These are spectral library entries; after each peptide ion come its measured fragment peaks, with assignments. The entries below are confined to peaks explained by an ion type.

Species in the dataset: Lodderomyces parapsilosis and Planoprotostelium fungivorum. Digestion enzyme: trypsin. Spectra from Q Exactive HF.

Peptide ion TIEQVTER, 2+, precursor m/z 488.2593
(158.093,5) "y1-NH3"
(175.119,23) "y1"
(187.144,100) "a2"
(201.123,4) "int VT"
(215.139,13) "b2"
(231.098,5) "int TE"
(240.096,8) "int EQ-H2O"
(258.110,6) "int EQ"
(287.134,3) "y2-NH3"
(304.161,5) "y2"
(405.208,13) "y3"
(504.276,15) "y4"
(615.310,5) "y5-NH3"
(632.335,14) "y5"
(743.365,7) "y6-H2O"
(761.377,45) "y6"
Assignment confidence: 99%